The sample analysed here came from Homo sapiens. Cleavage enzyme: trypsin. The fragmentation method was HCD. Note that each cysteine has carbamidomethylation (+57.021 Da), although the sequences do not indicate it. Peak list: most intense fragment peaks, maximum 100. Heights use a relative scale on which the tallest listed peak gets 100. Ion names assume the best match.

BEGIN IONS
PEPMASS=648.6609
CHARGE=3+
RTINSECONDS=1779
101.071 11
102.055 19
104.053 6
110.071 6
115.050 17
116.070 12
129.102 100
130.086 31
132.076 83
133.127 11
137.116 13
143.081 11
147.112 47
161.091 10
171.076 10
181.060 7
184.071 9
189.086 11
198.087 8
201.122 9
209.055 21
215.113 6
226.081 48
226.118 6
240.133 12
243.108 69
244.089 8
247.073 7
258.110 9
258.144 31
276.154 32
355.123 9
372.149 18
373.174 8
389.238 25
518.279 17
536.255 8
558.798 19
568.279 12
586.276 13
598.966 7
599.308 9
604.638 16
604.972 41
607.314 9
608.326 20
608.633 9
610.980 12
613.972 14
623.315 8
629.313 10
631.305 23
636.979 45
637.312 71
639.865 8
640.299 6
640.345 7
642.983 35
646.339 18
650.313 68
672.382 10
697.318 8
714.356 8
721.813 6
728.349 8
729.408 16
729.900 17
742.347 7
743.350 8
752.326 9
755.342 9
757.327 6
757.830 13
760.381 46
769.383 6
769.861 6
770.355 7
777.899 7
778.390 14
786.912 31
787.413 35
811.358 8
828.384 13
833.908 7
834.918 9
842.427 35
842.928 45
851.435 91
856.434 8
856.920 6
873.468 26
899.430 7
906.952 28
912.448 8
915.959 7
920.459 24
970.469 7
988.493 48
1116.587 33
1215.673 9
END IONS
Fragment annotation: y1 +K at 147.112; y2 +E at 276.154; y3 +I at 389.238; y4 +E at 518.279; y5 +Q at 646.339; y6 +N at 760.381; y7 +L at 873.468; y8 +D at 988.493; y9 +K at 1116.587; y9^2 at 558.798; y10^2 +V at 608.326; y11^2 +K at 672.382; y12^2 +N at 729.408; y13^2 +D at 786.912; y14^2 +E at 851.435; b2 +NQ at 243.108; b3 +E at 372.149; b7 at 828.384; b9^2 +KD at 536.255; b14^2 at 834.918; b15^2 +E at 899.430; y1-18 at 129.102; y1-17 at 130.086; y2-18 at 258.144; y5-17 at 629.313; y6-17 at 743.350; y7-17 at 856.434; y13-18^2 at 777.899; y14-18^2 at 842.427; y14-17^2 at 842.928; y15-17^2 at 906.952; b2-17 at 226.081; b3-17 at 355.123; b7-17 at 811.358; b13-17^2 at 769.861; a2 at 215.113; parent-17^3 at 642.983; imm Q at 101.071; imm E at 102.055; y13^2 isotope at 787.413
What it could be:
* NQEDNKVKDLNQEIEK (near certain)
Calculated mass: 1942.9596 Da | Backbone bonds with an ion: 14 of 15 | Source protein: Leucine zipper protein 1 (LUZP1, Q86V48) | Residues: 282-297 | Species: Homo sapiens | Order not fixed by the main ion series: N1-Q2